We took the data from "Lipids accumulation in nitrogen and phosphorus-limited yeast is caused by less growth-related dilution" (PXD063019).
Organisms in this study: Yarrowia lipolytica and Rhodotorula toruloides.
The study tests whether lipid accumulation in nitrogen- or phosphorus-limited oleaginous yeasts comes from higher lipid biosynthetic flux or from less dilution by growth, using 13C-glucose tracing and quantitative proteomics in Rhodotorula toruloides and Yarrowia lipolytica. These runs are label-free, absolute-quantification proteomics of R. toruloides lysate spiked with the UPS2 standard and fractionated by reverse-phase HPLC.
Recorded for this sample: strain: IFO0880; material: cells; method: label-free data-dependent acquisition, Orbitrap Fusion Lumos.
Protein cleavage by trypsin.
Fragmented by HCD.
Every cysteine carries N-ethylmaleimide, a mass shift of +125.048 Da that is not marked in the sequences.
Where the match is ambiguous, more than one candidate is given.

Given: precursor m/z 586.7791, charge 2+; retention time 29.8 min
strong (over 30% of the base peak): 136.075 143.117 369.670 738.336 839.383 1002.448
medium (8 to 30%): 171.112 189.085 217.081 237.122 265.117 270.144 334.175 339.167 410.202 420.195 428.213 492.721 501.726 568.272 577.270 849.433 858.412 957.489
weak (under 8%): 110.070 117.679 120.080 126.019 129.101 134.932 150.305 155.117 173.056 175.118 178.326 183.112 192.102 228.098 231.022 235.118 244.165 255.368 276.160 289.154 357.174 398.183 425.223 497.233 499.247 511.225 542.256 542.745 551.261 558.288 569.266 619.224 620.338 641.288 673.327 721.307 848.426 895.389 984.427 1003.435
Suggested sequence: AVYTPCHTR [99%]
Elemental formula: C51H77N15O15S | Monoisotopic mass: 1171.5444 Da | Precursor mass error: -0.7 ppm | Bond coverage: 6 of 8 | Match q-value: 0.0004 | Order taken from the database: C6-T8
Fragment matches: 110.07 = Imm-H, 136.08 = Imm-Y, 143.12 = a2, 171.11 = b2, 175.12 = y1, 237.12 = internal-YT-CO, 265.12 = internal-YT, 334.18 = b3, 369.67 = y5^2, 420.20 = y6^2, 492.72 = y7-H2O^2, 501.73 = y7^2, 542.26 = y8-H2O^2, 542.75 = y8-NH3^2, 551.26 = y8^2, 641.29 = y4, 721.31 = y5-NH3, 738.34 = y5, 839.38 = y6, 984.43 = y7-H2O, 1002.45 = y7